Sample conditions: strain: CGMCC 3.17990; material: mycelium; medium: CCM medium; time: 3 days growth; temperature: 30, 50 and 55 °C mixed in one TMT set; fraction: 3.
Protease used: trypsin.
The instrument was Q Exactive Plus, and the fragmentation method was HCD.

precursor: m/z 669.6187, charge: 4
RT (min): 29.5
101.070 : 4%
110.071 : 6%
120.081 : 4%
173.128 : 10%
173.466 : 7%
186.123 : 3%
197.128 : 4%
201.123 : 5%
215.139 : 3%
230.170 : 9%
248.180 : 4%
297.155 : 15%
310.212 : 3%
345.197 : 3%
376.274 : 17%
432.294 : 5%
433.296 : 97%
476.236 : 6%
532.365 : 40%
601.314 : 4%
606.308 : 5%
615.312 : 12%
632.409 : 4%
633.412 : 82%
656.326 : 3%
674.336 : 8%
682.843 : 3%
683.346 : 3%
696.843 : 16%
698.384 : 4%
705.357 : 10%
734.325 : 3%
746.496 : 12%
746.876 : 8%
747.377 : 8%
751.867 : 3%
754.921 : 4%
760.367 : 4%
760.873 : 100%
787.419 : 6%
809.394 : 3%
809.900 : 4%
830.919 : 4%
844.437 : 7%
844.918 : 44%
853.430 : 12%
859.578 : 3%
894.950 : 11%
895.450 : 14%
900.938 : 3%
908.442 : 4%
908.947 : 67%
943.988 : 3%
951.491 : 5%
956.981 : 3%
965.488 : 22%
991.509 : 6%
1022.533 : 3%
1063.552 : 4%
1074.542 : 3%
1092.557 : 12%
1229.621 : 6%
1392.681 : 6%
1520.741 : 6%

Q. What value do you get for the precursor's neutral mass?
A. 2674.446 Da, obtained as 4 × (m/z − 1.00728).

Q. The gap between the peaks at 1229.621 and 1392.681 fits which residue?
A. Taking the difference yields 163.060, in agreement with tyrosine (Y), residue mass 163.063.

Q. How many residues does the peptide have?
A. It contains 20 residues.

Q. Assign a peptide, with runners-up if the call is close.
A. (+229.16)-DMPTLGFTHYQPAQLITVGK(+229.16) (prob. 0.99)

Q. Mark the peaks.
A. imm Q 101.07, imm H 110.07, imm F 120.08, int. TV-28 173.13, int. TL-18 197.13, int. TV 201.12, int. TL 215.14, whole tag 230.17, int. QPA 297.16, b1 345.20, y1 376.27, y2 433.30, b2 476.24, y3 532.37, b9-18^2 606.31, b9^2 615.31, y4 633.41, b4-18 656.33, b4 674.34, b10^2 696.84, y5 746.50, b11-18^2 751.87, b11^2 760.87, b5 787.42, b12^2 809.39, b12^2 isotope 809.90, b6 844.44, b13^2 844.92, y6 859.58, b14^2 908.95, b15-17^2 956.98, b15^2 965.49, b7 991.51, b17-18^2 1063.55, b8-18 1074.54, b8 1092.56, b9 1229.62, b10 1392.68, b11 1520.74

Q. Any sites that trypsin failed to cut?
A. The peptide contains none.

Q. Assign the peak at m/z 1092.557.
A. Assignment for m/z 1092.557: b8, i.e. the first 8 residues (DMPTLGFT), charge 1+.

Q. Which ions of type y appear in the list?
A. y1, y2, y3, y4, y5 and y6.